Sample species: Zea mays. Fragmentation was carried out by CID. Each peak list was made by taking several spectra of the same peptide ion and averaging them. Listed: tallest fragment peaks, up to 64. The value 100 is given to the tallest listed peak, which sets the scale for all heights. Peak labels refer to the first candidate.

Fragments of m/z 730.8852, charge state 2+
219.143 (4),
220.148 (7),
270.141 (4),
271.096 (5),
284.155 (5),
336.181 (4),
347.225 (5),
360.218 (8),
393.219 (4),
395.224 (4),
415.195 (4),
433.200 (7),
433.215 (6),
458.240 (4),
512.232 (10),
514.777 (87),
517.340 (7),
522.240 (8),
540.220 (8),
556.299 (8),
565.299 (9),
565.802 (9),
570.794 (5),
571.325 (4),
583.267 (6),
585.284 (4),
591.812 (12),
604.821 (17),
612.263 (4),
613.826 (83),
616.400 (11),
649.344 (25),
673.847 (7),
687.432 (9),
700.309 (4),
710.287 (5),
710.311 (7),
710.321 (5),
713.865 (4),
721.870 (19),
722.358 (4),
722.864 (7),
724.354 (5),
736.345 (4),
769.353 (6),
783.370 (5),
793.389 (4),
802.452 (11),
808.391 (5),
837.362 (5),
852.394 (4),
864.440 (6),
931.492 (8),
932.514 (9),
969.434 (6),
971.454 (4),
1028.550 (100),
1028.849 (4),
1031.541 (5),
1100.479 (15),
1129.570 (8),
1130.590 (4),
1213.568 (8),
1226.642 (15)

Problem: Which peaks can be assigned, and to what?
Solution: y3 +SLK 347.225, y6 +VAV 616.400, y7 +A 687.432, y8 +D 802.452, y9 +E 931.492, y10 +P 1028.550, y10++ 514.777, y11++ +T 565.299, y12 +P 1226.642, y12++ 613.826, y13++ +A 649.344, b4 433.200, y8-NH3++ 393.219, y11-H2O++ 556.299, y12-H2O++ 604.821, b4-H2O 415.195, precursor-H2O++ 721.870, precursor-NH3++ 722.358, int(APT) 270.141, int(PEDAV) 512.232, int(PTPED) 540.220, int(PEDAVA) 583.267, y11++ iso1 565.802, precursor-NH3++ iso1 722.864

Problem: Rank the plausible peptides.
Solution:
1. YAPTPEDAVAVSLK (prob. 99%)

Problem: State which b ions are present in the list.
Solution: b4.

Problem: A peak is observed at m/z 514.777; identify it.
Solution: The m/z 514.777 peak is y10++, meaning the last 10 residues (PEDAVAVSLK), charge 2+.

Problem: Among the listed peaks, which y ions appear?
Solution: y3, y6, y7, y8, y9, y10, y11, y12 and y13.